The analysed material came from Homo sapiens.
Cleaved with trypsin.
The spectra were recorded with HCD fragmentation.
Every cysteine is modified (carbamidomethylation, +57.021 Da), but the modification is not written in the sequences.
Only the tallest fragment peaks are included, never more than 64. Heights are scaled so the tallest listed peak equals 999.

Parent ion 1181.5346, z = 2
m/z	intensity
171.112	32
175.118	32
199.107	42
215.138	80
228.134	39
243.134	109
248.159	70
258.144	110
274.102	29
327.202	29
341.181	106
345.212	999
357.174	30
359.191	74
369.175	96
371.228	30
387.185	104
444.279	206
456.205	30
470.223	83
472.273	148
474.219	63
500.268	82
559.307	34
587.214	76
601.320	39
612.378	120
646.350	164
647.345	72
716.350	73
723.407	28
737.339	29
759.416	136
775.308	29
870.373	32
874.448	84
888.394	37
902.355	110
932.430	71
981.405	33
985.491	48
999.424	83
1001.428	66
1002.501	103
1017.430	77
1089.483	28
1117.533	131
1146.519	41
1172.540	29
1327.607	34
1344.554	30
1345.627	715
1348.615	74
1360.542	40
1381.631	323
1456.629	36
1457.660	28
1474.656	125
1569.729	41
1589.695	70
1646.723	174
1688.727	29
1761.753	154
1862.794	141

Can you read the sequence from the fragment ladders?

For the precursor at m/z 1181.5346 in charge state 2+, the neutral mass is 2361.055 Da.

y fragments, read from the C-terminus, starting with one water and one proton (19.018):
y2 248.159: +229.141 = maybe K + T; order not shown
y3 345.212: +97.053 = P
y4 444.279: +99.067 = V
y5 559.307: +115.028 = D
y6 646.350: +87.043 = S
y7 759.416: +113.066 = L/I
y8 874.448: +115.032 = D
y9 1002.501: +128.053 = Q
y10 1117.533: +115.032 = D
y12 1345.627: +228.094 = maybe D + L/I, or E + V, or M + P, or N + N; order not shown
y13 1474.656: +129.029 = E
y14 1589.695: +115.039 = D
y15 1646.723: +57.028 = G
y16 1761.753: +115.030 = maybe D
y17 1862.794: +101.041 = T
Step from the final y ion to the whole peptide (MH+): 499.27 = a gap (residues unknown)

Series: b; read from: N-terminus; start: a proton (1.007):
b2 243.134: +242.127 = maybe E + L/I, or K + N; order not shown
b4 387.185: +144.051 = maybe G + S; order not shown
b5 500.268: +113.083 = L/I
b6 601.320: +101.052 = T
b7 716.350: +115.030 = maybe D
b9 888.394: +172.044 = maybe D + G; order not shown
b10 1017.430: +129.036 = E
b ion 1360.542: +343.112 = a gap (residues unknown)

Combined: <242.127><144.051>LT<115.030>GDE<228.094>DQDLSDVP<229.141>. These steps give only the mass of each gap. Each L may be isoleucine.

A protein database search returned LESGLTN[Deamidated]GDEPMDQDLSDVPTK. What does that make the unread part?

- LE: calculated 242.127, observed 242.127
- SG: calculated 144.053, observed 144.051
- N[Deamidated]: calculated 115.027, observed 115.030
- PM: calculated 228.093, observed 228.094
- TK: calculated 229.143, observed 229.141
The peptide's calculated mass is 2361.053 Da.

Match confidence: high, 99%
Peak identities:
m/z 345.212: y3
m/z 1345.627: y12
m/z 444.279: y4
m/z 1646.723: y15
m/z 646.350: y6
m/z 1761.753: y16
m/z 472.273: a5
m/z 1862.794: y17
m/z 759.416: y7
m/z 1117.533: y10
m/z 1474.656: y13
m/z 258.144: SGL internal
m/z 243.134: b2
m/z 387.185: b4
m/z 1002.501: y9
m/z 369.175: b4-H2O
m/z 874.448: y8
m/z 999.424: b10-H2O
m/z 500.268: b5
m/z 215.138: a2
m/z 1017.430: b10
m/z 587.214: PMDQD internal
m/z 359.191: a4
m/z 716.350: b7
m/z 1589.695: y14
m/z 248.159: y2
m/z 985.491: y9-NH3
m/z 199.107: PT internal
m/z 1360.542: b13
m/z 601.320: b6
m/z 888.394: b9
m/z 1327.607: y12-H2O
m/z 559.307: y5
m/z 171.112: GL internal
m/z 870.373: b9-H2O
m/z 357.174: QDL internal
m/z 274.102: ESG internal
m/z 1172.540: parent-H2O^2+
m/z 327.202: y3-H2O
m/z 1457.660: y13-NH3